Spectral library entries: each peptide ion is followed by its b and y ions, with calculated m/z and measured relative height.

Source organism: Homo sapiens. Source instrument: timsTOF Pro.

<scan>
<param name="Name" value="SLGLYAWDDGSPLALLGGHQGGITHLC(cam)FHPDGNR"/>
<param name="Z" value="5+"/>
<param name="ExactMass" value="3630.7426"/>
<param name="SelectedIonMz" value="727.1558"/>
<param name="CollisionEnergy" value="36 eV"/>
<Mz>201.123 258.145 346.183 348.165 371.229 421.699 461.210 534.292 558.256 558.263 605.329 626.786 677.309 695.322 762.362 790.873 791.409 842.390 854.902 923.432 980.453 1002.421 1021.463 1026.513 1036.995 1093.537 1115.505 1129.056 1165.516 1252.564</Mz>
<rel_int>20 100 88 53 56 58 53 85 59 72 35 64 19 59 39 71 9 72 30 52 52 35 22 10 21 9 11 40 20 27</rel_int>
<annotation>"b2" "b3" "y3" "y6 2+" "b4" "y7 2+" "y4" "b5" "y9 2+" "y5" "b6" "y10 2+" "y11 2+" "y6" "y13 2+" "y14 2+" "b7" "y7" "y15 2+" "y16 2+" "y18 2+" "y8" "b9" "b20 2+" "y19 2+" "y20 2+" "y9" "y21 2+" "b11" "y10"</annotation>
</scan>

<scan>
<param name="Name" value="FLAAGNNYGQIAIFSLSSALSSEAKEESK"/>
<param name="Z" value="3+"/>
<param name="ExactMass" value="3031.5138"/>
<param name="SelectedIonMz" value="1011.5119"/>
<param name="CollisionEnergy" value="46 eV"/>
<Mz>261.160 332.197 346.185 403.234 460.255 492.230 554.280 574.298 620.325 633.315 676.831 688.341 733.373 820.405 850.423 851.405 906.965 994.469 999.026 1036.485 1091.566 1173.097 1230.119 1265.622 1315.651 1333.690 1386.688</Mz>
<rel_int>100 31 11 54 33 26 80 58 36 55 47 52 45 12 44 27 12 39 50 39 43 70 22 40 35 22 78</rel_int>
<annotation>"b2" "b3" "y6 2+" "b4" "b5" "y4" "y10 2+" "b6" "y5" "y12 2+" "y13 2+" "b7" "y14 2+" "y7" "y16 2+" "b8" "y17 2+" "y9" "y19 2+" "b10" "y21 2+" "y22 2+" "y23 2+" "y12" "y25 2+" "b13" "y27 2+"</annotation>
</scan>

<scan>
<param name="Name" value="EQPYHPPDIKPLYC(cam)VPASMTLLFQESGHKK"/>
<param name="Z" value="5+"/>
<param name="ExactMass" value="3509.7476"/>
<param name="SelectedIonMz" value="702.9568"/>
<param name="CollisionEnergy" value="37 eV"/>
<Mz>412.267 469.288 537.291 655.283 685.363 753.393 788.911 813.421 837.438 960.490</Mz>
<rel_int>9 10 48 71 50 31 41 38 100 9</rel_int>
<annotation>"y3" "y4" "y9 2+" "b5" "y6" "y13 2+" "y14 2+" "y7" "y15 2+" "y8"</annotation>
</scan>

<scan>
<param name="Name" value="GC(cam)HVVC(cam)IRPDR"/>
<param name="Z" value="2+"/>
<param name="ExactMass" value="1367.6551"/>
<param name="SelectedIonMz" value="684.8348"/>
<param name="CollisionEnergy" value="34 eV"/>
<Mz>355.118 387.199 454.187 553.255 816.414 915.483 982.471 1014.551 1194.551</Mz>
<rel_int>82 22 100 18 42 95 85 65 20</rel_int>
<annotation>"b3" "y3" "b4" "b5" "y6" "y7" "b8" "y8" "b10"</annotation>
</scan>

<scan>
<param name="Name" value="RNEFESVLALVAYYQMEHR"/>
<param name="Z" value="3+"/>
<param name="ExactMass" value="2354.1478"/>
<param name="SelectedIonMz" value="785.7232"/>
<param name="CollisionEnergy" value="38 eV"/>
<Mz>312.178 382.172 400.194 431.706 432.195 441.220 488.248 513.727 523.767 547.262 549.245 572.261 580.309 598.779 629.843 655.322 665.362 676.305 690.840 700.320 747.382 763.337 862.405 863.383 975.489 1026.446 1046.526 1097.483 1159.611 1196.552 1493.757</Mz>
<rel_int>5 5 32 63 39 21 30 61 100 15 28 37 23 31 31 12 32 29 21 22 10 22 26 77 19 6 5 7 33 20 16</rel_int>
<annotation>"y2" "b6 2+" "b3" "b7 2+" "y6 2+" "y3" "b8 2+" "y7 2+" "b9 2+" "b4" "y8 2+" "y4" "b10 2+" "y9 2+" "b11 2+" "y10 2+" "b12 2+" "b5" "y11 2+" "y5" "y12 2+" "b6" "b7" "y6" "b8" "y7" "b9" "y8" "b10" "y9" "y12"</annotation>
</scan>

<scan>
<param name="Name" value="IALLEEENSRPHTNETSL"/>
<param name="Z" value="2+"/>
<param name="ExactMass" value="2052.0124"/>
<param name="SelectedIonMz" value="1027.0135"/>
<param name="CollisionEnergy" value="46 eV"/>
<Mz>298.213 411.297 540.339 563.267 664.315 669.382 798.424 801.374 898.427 912.467 1054.528 1141.560 1155.600</Mz>
<rel_int>88 39 100 45 55 79 21 70 96 62 66 68 36</rel_int>
<annotation>"b3" "b4" "b5" "y5" "y6" "b6" "b7" "y7" "y8" "b8" "y9" "y10" "b10"</annotation>
</scan>

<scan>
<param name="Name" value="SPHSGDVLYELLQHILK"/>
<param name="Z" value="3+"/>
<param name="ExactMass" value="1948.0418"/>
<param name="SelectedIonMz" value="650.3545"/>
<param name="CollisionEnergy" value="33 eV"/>
<Mz>260.197 322.151 409.183 432.787 478.727 497.308 510.340 543.249 578.840 581.231 599.791 635.382 638.398 680.300 684.916 751.482 770.940 788.891 793.384 814.456 845.433 864.567 882.986 901.975 956.447 993.609 1085.490 1156.672 1198.574</Mz>
<rel_int>18 15 10 21 21 29 21 26 25 28 55 27 51 100 36 35 10 11 25 5 11 44 26 21 21 24 25 11 18</rel_int>
<annotation>"y2" "b3" "b4" "y7 2+" "b9 2+" "y8 2+" "y4" "b10 2+" "y9 2+" "b6" "b11 2+" "y10 2+" "y5" "b7" "y11 2+" "y6" "y13 2+" "b14 2+" "b8" "y14 2+" "b15 2+" "y7" "y15 2+" "b16 2+" "b9" "y8" "b10" "y9" "b11"</annotation>
</scan>

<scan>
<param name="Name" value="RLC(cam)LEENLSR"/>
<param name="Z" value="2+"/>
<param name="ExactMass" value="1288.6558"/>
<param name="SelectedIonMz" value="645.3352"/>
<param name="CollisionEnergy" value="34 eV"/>
<Mz>262.151 489.278 543.307 618.321 672.350 801.392 915.435 1115.551</Mz>
<rel_int>31 76 84 56 47 100 96 93</rel_int>
<annotation>"y2" "y4" "b4" "y5" "b5" "b6" "b7" "b9"</annotation>
</scan>

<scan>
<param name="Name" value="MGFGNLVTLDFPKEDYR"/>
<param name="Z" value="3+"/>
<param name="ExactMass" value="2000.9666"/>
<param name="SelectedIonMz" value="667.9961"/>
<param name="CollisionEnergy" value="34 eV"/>
<Mz>336.138 338.182 393.159 453.209 477.738 507.202 535.251 582.252 591.793 620.286 642.317 691.851 710.347 719.354 748.393 775.390 805.415 807.400 833.925 907.460 935.970 954.468 1069.495 1182.579 1283.627</Mz>
<rel_int>57 100 29 44 35 17 20 17 51 17 57 94 18 29 41 15 17 95 65 9 66 35 39 44 26</rel_int>
<annotation>"b3" "y2" "b4" "y3" "y7 2+" "b5" "y8 2+" "y4" "y9 2+" "b6" "y10 2+" "y11 2+" "y5" "b7" "y12 2+" "b14 2+" "y13 2+" "y6" "y14 2+" "y15 2+" "y16 2+" "y7" "y8" "y9" "y10"</annotation>
</scan>

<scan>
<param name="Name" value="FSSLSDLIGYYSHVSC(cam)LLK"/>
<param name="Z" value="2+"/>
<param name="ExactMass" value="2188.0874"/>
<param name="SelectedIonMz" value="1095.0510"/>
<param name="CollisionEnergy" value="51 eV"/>
<Mz>322.140 373.281 522.256 533.312 620.344 637.283 719.412 750.367 856.471 863.451 920.472 943.503 1083.536 1106.566 1246.599 1269.630 1326.651 1470.690</Mz>
<rel_int>43 76 47 36 100 67 71 66 83 88 38 21 43 88 17 81 24 79</rel_int>
<annotation>"b3" "y3" "b5" "y4" "y5" "b6" "y6" "b7" "y7" "b8" "b9" "y8" "b10" "y9" "b11" "y10" "y11" "b13"</annotation>
</scan>

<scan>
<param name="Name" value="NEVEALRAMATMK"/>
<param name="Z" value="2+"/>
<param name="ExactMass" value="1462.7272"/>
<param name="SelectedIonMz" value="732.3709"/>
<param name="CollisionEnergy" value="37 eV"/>
<Mz>244.093 343.161 472.204 656.325 992.538 1085.541 1121.581 1220.649</Mz>
<rel_int>66 23 84 14 100 29 31 22</rel_int>
<annotation>"b2" "b3" "b4" "b6" "y9" "b10" "y10" "y11"</annotation>
</scan>